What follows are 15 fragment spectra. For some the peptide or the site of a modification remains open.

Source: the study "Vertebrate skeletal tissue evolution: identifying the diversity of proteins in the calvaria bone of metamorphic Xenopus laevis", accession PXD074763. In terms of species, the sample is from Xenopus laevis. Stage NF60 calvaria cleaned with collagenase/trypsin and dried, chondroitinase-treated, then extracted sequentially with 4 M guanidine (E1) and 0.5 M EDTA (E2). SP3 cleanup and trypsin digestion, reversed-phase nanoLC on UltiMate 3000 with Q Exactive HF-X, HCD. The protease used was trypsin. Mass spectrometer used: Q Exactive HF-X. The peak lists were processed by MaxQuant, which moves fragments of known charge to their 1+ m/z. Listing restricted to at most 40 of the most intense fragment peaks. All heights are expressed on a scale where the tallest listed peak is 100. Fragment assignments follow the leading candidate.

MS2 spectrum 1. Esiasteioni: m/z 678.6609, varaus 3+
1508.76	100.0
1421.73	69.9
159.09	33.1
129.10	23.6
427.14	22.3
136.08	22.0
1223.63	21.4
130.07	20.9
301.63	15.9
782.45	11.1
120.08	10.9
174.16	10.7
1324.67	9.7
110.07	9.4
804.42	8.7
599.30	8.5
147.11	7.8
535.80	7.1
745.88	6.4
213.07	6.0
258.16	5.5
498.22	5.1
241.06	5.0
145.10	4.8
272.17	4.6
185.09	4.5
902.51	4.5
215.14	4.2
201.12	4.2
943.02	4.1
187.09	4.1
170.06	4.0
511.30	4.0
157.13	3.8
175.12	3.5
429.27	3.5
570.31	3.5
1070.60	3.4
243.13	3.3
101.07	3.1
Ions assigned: [(175.12, "y1"), (272.17, "y2"), (1223.63, "y10"), (1324.67, "y11"), (1421.73, "y12"), (1508.76, "y13"), (804.42, "y14 2+"), (241.06, "b2"), (427.14, "b3"), (745.88, "y13-H2O 2+"), (213.07, "a2"), (185.09, "internal SP"), (159.09, "imm(W)")]
Best hit: C(+39.99)PWVSPTPVENC(+57.02)PVRPR
Match probability: 75%
Other possibilities: n/a

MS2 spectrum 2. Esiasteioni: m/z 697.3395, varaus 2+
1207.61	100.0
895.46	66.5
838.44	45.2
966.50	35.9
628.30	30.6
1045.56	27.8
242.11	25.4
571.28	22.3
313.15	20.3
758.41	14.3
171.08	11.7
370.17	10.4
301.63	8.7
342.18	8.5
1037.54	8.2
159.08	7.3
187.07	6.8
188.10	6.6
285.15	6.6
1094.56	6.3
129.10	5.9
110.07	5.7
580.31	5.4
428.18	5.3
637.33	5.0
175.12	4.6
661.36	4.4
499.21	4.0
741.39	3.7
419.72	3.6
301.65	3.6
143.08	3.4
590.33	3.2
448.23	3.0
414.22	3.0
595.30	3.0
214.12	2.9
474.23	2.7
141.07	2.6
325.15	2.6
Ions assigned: [(175.12, "y1"), (474.23, "y4"), (571.28, "y5"), (628.30, "y6"), (741.39, "y7"), (838.44, "y8"), (419.72, "y8 2+"), (895.46, "y9"), (448.23, "y9 2+"), (966.50, "y10"), (1037.54, "y11"), (1094.56, "y12"), (1207.61, "y13"), (187.07, "b2"), (428.18, "b5"), (499.21, "b6"), (595.30, "y13-H2O 2+"), (159.08, "a2"), (143.08, "internal AA"), (171.08, "internal P(+15.99)G"), (242.11, "internal P(+15.99)GA"), (313.15, "internal P(+15.99)GAA"), (325.15, "internal GPP(+15.99)G"), (370.17, "internal P(+15.99)GAAG")]
Best hit: GEP(+15.99)GAAGPLGPP(+15.99)GER
Match probability: 75%
Other possibilities: n/a

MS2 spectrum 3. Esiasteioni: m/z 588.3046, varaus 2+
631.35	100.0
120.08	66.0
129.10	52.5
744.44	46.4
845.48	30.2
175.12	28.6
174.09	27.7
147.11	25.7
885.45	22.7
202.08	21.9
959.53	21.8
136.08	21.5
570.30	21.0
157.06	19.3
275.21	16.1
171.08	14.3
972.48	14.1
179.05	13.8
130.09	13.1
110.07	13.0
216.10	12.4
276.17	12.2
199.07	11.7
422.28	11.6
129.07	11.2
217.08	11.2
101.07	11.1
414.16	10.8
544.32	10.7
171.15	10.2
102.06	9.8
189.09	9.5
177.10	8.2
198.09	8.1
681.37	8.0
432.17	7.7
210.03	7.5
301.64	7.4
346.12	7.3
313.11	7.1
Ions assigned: [(175.12, "y1"), (544.32, "y4"), (631.35, "y5"), (744.44, "y6"), (845.48, "y7"), (959.53, "y8"), (217.08, "b2"), (432.17, "b4"), (199.07, "b2-H2O"), (313.11, "b3-H2O"), (414.16, "b4-H2O"), (189.09, "a2"), (101.07, "imm(Q)")]
Best hit: N(+0.98)TNTISQQLR
Match probability: 90%
Other possibilities: NTN(+0.98)TISQQLR (5%)
Localization is not certain.
Mods: deamidation on N1; Precursor mass error: +0.4 ppm; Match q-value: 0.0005; Residues whose order the peaks leave open: N1-T2, Q7-L9

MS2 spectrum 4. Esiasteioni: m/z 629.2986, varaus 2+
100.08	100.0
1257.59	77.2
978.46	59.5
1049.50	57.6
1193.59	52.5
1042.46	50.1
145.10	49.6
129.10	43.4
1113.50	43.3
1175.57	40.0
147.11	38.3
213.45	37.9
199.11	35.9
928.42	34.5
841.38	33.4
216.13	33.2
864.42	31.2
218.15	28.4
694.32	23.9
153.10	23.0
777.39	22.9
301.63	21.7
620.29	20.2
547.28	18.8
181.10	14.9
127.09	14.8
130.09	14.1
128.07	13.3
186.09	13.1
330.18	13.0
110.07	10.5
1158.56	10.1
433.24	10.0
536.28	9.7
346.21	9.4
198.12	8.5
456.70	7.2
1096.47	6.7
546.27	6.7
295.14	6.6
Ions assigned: [(147.11, "y1"), (218.15, "y2"), (346.21, "y3"), (433.24, "y4"), (547.28, "y5"), (456.70, "b8 2+"), (129.10, "y1-H2O"), (130.09, "y1-NH3"), (620.29, "precursor-H2O 2+"), (1257.59, "precursor")]
Best hit: KANSFM(+31.99)NSQAK
Match probability: 40%
Other possibilities: n/a

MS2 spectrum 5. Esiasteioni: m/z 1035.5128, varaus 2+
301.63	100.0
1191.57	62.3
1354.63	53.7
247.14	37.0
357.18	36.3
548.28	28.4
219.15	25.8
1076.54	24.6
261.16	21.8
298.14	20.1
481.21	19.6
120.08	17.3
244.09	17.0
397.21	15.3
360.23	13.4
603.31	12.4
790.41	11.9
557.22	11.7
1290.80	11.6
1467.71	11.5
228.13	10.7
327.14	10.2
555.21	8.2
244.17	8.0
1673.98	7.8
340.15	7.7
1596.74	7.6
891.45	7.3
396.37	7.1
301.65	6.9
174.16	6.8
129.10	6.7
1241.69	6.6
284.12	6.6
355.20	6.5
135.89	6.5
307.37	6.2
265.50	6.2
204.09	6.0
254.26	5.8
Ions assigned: [(261.16, "y3"), (548.28, "y5"), (790.41, "y7"), (891.45, "y8"), (1076.54, "y10"), (1191.57, "y11"), (1354.63, "y12"), (1467.71, "y13"), (1596.74, "y14"), (247.14, "b2"), (360.23, "b3"), (603.31, "b5"), (129.10, "y1-H2O"), (219.15, "a2"), (228.13, "internal LN"), (244.09, "internal NE"), (357.18, "internal LNE"), (120.08, "imm(F)")]
Best hit: FVLNELYN(+0.98)GQTLETWGGK
Match probability: 99%
Other possibilities: n/a
Mods: deamidation on N8; Precursor mass error: +0.2 ppm; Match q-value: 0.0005; Residues whose order the peaks leave open: F1-V2, G9-Q10, L12-E13, T14-W15, G16-K18

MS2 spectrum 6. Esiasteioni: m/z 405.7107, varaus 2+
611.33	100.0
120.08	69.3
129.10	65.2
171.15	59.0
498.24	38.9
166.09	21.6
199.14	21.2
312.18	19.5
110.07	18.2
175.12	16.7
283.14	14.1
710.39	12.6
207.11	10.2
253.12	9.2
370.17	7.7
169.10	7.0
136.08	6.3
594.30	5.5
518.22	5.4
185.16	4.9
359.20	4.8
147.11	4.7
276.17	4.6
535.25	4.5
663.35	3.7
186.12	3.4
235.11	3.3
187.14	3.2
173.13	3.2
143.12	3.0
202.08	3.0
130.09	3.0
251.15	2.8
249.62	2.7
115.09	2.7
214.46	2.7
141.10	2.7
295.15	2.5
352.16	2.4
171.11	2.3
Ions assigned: [(166.09, "y1"), (253.12, "y2"), (535.25, "y5"), (663.35, "y6"), (276.17, "b2"), (235.11, "y2-H2O"), (518.22, "y5-NH3"), (283.14, "internal PAN"), (370.17, "internal PANS"), (120.08, "imm(F)")]
Best hit: FKPANSF
Match probability: 60%
Other possibilities: n/a

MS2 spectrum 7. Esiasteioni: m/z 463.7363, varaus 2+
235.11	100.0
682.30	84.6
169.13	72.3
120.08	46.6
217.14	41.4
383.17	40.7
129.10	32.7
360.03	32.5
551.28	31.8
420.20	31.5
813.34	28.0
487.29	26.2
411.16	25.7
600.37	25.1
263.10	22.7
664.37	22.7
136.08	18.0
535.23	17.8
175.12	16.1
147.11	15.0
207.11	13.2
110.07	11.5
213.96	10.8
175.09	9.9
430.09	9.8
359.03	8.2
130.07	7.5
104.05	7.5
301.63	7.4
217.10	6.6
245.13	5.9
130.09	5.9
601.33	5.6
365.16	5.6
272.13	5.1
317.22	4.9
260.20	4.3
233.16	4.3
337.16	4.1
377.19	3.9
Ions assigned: [(147.11, "y1"), (260.20, "y2"), (317.22, "y3"), (551.28, "y5"), (664.37, "y6"), (263.10, "b2"), (129.10, "y1-H2O"), (130.09, "y1-NH3"), (487.29, "y5-CH4SO"), (600.37, "y6-CH4SO"), (235.11, "a2"), (104.05, "imm(M)"), (120.08, "imm(F)")]
Best hit: DFISM(+15.99)GLK
Match probability: 99%
Other possibilities: n/a
Mods: oxidation on M5; Precursor mass error: +0.2 ppm; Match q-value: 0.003; Residues whose order the peaks leave open: D1-F2, S4-M5

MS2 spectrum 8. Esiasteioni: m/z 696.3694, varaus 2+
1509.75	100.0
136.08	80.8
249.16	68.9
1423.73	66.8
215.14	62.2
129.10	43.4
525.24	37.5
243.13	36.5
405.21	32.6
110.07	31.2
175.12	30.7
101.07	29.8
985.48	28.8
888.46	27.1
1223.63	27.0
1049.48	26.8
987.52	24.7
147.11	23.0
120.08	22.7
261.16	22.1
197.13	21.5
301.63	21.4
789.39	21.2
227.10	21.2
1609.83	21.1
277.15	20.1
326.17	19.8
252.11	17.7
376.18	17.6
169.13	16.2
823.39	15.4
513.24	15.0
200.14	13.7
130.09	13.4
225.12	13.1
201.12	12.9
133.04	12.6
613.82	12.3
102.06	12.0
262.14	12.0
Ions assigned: [(147.11, "y1"), (262.14, "y2"), (376.18, "y3"), (513.24, "y4"), (789.39, "y6"), (888.46, "y7"), (987.52, "y8"), (277.15, "b2"), (405.21, "b3"), (129.10, "y1-H2O"), (130.09, "y1-NH3"), (249.16, "a2"), (101.07, "imm(Q)"), (110.07, "imm(H)"), (136.08, "imm(Y)")]
Best hit: YIQVVYLHNN(+0.98)K
Match probability: 75%
Other possibilities: YIQVVYLHN(+0.98)NK (20%)
Localization is not certain.

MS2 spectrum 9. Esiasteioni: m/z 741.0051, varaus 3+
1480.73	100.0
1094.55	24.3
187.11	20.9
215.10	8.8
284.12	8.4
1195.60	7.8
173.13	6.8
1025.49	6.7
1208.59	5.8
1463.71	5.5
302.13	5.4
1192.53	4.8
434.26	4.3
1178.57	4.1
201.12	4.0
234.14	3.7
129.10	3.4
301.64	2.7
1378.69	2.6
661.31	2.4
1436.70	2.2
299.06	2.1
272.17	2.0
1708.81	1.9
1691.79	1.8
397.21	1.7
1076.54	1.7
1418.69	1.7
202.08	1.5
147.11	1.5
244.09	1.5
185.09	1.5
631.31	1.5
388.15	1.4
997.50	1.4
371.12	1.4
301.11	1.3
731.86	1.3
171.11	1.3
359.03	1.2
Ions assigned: [(147.11, "y1"), (234.14, "y2"), (434.26, "y4"), (1192.53, "y10"), (215.10, "b2"), (302.13, "b3"), (129.10, "y1-H2O"), (997.50, "y9-H3PO4"), (1094.55, "y10-H3PO4"), (1208.59, "y11-H3PO4"), (1378.69, "y13-H3PO4"), (1708.81, "y16-H3PO4"), (284.12, "b3-H2O"), (397.21, "b4-H2O"), (187.11, "a2"), (301.11, "internal NEG"), (388.15, "internal SNEG")]
Best hit: DVSLSNEGLNPS(+79.97)EEHVSISK
Match probability: 90%
Other possibilities: n/a
Mods: phosphorylation on S12; Precursor mass error: -0.6 ppm; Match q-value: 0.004; Residues whose order the peaks leave open: D1-V2, L4-N10, P11-V16, S17-I18

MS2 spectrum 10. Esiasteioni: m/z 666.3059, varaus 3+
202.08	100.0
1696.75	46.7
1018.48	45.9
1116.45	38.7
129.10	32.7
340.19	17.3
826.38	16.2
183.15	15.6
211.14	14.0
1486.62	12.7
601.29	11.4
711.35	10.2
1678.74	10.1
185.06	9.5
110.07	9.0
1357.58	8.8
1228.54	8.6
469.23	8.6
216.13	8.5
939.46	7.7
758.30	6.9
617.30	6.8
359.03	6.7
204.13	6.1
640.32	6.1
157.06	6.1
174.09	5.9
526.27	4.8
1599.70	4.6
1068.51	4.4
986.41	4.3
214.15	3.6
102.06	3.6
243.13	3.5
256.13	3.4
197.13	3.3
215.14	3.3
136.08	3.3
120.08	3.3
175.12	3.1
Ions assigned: [(204.13, "y2"), (526.27, "y5"), (640.32, "y6"), (711.35, "y7"), (826.38, "y8"), (939.46, "y9"), (1068.51, "y10"), (1228.54, "y11"), (1486.62, "y13"), (1599.70, "y14"), (1696.75, "y15"), (202.08, "b2"), (1357.58, "b12"), (129.10, "y1-H2O"), (1678.74, "y15-H2O"), (185.06, "b2-NH3"), (174.09, "a2"), (183.15, "internal PL-CO"), (197.13, "internal VP"), (211.14, "internal PL"), (215.14, "internal LE-CO"), (243.13, "internal LE"), (340.19, "internal PLE"), (469.23, "internal PLEE"), (758.30, "internal PLEEC(+57.02)E"), (102.06, "imm(E)"), (110.07, "imm(H)")]
Best hit: SNVPLEEC(+57.02)ELDANGQHGK
Match probability: 99%
Other possibilities: n/a
Mods: carbamidomethylation on C8; Precursor mass error: +0.1 ppm; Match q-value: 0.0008; Cleavage: one end was not made by the enzyme; Residues whose order the peaks leave open: S1-N2, G14-H16, G17-K18

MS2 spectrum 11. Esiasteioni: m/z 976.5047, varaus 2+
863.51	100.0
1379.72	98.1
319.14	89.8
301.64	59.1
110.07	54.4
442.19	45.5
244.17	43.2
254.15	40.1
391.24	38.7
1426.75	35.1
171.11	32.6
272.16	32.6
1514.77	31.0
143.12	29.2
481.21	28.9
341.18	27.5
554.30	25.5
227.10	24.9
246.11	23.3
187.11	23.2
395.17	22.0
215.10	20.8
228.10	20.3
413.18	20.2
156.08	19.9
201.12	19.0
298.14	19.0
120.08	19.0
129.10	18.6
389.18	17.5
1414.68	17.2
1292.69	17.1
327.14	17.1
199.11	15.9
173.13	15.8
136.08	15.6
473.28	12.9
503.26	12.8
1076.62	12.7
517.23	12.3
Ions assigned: [(244.17, "y2"), (391.24, "y3"), (554.30, "y4"), (863.51, "y7"), (1076.62, "y9"), (1292.69, "y11"), (1379.72, "y12"), (215.10, "b2"), (129.10, "y1-H2O"), (442.19, "b5-H2O"), (187.11, "a2"), (228.10, "internal SGT-H2O"), (246.11, "internal SGT"), (254.15, "internal GTI-H2O"), (272.16, "internal GTI"), (473.28, "internal PIVY"), (120.08, "imm(F)"), (136.08, "imm(Y)")]
Best hit: DVSGTISSENVPIVYFPK
Match probability: 90%
Other possibilities: n/a
Mods: none; Precursor mass error: +0.5 ppm; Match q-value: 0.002; Cleavage: one end was not made by the enzyme; Residues whose order the peaks leave open: D1-V2, S3-I6, S8-E9, N10-V11, P12-V14, P17-K18

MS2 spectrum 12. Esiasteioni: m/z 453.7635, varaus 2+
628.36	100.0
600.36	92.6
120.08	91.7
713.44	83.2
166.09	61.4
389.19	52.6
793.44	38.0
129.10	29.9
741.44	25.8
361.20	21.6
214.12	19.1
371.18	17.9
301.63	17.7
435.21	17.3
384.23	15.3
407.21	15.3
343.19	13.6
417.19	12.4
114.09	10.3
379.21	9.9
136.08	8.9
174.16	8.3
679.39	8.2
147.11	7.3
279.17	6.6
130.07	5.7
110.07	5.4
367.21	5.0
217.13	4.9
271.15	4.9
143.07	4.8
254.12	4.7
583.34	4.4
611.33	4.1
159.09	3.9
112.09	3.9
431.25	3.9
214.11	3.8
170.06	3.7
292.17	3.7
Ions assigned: [(166.09, "y1"), (279.17, "y2"), (679.39, "y5"), (793.44, "y6"), (384.23, "b3"), (628.36, "b5"), (741.44, "b6"), (367.21, "b3-NH3"), (611.33, "b5-NH3"), (600.36, "a5"), (713.44, "a6"), (271.15, "internal NR"), (112.09, "imm(R-NH3)"), (120.08, "imm(F)")]
Best hit: INRPFIF
Match probability: 98%
Other possibilities: n/a
Mods: none; Precursor mass error: +0.1 ppm; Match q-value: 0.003; Cleavage: one end was not made by the enzyme; Residues whose order the peaks leave open: P4-F5

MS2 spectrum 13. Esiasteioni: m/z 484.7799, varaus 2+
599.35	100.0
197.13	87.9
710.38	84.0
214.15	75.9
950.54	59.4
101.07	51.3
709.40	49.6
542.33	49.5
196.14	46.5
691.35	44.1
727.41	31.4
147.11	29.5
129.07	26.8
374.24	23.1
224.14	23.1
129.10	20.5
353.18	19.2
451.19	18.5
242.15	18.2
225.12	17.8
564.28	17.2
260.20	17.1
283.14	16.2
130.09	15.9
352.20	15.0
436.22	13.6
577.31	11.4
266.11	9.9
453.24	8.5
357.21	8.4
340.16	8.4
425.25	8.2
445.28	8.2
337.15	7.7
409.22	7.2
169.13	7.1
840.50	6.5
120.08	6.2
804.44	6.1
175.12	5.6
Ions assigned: [(147.11, "y1"), (260.20, "y2"), (374.24, "y3"), (445.28, "y4"), (542.33, "y5"), (599.35, "y6"), (727.41, "y7"), (840.50, "y8"), (242.15, "b2"), (129.10, "y1-H2O"), (130.09, "y1-NH3"), (357.21, "y3-NH3"), (710.38, "y7-NH3"), (224.14, "b2-H2O"), (225.12, "b2-NH3"), (352.20, "b3-H2O"), (353.18, "b3-NH3"), (409.22, "b4-H2O"), (577.31, "b6-H2O"), (691.35, "b7-H2O"), (804.44, "b8-H2O"), (101.07, "a1"), (214.15, "a2"), (283.14, "internal QGP"), (340.16, "internal GPAN")]
Best hit: QIQGPANIK
Match probability: 99%
Other possibilities: n/a
Mods: none; Precursor mass error: +0.2 ppm; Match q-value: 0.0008; Cleavage: one end was not made by the enzyme; Residues whose order the peaks leave open: none

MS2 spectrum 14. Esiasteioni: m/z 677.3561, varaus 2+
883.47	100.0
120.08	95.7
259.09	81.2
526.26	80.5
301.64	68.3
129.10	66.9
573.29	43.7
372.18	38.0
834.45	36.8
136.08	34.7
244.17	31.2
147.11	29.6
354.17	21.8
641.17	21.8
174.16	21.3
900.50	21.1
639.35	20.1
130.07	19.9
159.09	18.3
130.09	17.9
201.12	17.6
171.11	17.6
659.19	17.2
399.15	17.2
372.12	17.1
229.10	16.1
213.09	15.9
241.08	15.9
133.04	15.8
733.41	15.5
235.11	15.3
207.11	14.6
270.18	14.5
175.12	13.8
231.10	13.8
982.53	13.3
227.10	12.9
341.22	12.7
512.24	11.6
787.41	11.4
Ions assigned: [(147.11, "y1"), (526.26, "y4"), (639.35, "y5"), (883.47, "y7"), (982.53, "y8"), (259.09, "b2"), (372.18, "b3"), (129.10, "y1-H2O"), (130.09, "y1-NH3"), (241.08, "b2-H2O"), (354.17, "b3-H2O"), (231.10, "a2"), (120.08, "imm(F)")]
Best hit: EEIVPFLP(+15.99)HEK
Match probability: 50%
Other possibilities: EEIVPFLPH(+15.99)EK (20%)
Localization is not certain.

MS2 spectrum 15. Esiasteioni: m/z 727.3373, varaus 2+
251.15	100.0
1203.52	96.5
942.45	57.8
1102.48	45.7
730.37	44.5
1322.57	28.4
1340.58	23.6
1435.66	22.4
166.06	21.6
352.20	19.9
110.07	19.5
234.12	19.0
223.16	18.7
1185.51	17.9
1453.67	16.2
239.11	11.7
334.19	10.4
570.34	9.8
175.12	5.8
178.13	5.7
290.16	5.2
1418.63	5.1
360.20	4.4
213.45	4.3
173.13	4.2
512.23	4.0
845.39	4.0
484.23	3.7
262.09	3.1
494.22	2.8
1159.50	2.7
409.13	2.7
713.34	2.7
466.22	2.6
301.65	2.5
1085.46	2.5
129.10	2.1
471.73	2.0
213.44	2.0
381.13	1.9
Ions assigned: [(175.12, "y1"), (360.20, "y3"), (570.34, "y5"), (730.37, "y6"), (845.39, "y7"), (942.45, "y8"), (471.73, "y8 2+"), (1102.48, "y9"), (1203.52, "y10"), (1340.58, "y11"), (251.15, "b2"), (352.20, "b3"), (512.23, "b4"), (713.34, "y6-NH3"), (1085.46, "y9-NH3"), (1185.51, "y10-H2O"), (1322.57, "y11-H2O"), (334.19, "b3-H2O"), (494.22, "b4-H2O"), (223.16, "a2"), (484.23, "a4"), (1453.67, "precursor"), (239.11, "internal HT"), (262.09, "internal TC(+57.02)"), (110.07, "imm(H)")]
Best hit: LHTC(+57.02)PDC(+57.02)PIANR
Match probability: 99%
Other possibilities: n/a
Mods: carbamidomethylation on C4 and carbamidomethylation on C7; Precursor mass error: -0.1 ppm; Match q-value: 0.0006; Cleavage: one end was not made by the enzyme; Residues whose order the peaks leave open: P8-I9, A10-N11